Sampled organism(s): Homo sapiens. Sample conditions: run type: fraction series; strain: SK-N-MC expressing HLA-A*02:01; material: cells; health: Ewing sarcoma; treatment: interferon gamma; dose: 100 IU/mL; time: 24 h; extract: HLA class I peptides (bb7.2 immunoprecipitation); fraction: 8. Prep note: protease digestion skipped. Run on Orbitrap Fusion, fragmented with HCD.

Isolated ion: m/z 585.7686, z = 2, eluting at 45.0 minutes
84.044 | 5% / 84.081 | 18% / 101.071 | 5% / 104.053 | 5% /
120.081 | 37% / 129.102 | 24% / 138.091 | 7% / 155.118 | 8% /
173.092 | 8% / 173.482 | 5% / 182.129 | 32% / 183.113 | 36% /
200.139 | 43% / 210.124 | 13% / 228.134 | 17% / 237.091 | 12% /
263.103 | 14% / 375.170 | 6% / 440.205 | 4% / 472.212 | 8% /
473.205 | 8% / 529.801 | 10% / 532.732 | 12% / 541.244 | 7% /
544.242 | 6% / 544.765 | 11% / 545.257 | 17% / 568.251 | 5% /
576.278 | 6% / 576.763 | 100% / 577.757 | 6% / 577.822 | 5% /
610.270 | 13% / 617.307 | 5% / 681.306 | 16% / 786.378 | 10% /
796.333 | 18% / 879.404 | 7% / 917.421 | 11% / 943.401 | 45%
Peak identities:
- y2 +M(ox)A, 237.09
- y5 +KNM, 610.27
- y6 +A, 681.31
- y7 +D, 796.33
- y8 +F, 943.40
- b2 +QV, 228.13
- b9²⁺, 541.24
- y2-CH4SO, 173.09
- y6-CH4SO, 617.31
- y8-CH4SO, 879.40
- b2-H2O, 210.12
- b4-NH3, 473.21
- b5-NH3, 544.24
- b7-NH3, 786.38
- b8-NH3, 917.42
- b9-NH3²⁺, 532.73
- a1, 101.07
- a2, 200.14
- p-H2O²⁺, 576.76
- int(FD), 263.10
- imm Q-NH3, 84.04
- imm K-NH3, 84.08
- imm M, 104.05
- imm F, 120.08
Leading candidate: QVFDAKNMM(ox)A
Conf.: very strong
Theoretical neutral mass: 1169.5209 Da | Cleavages seen: 6 of 9 | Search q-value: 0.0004 | Organism: Homo sapiens | Residues whose order the peaks leave open: Q1-V2, K6-M8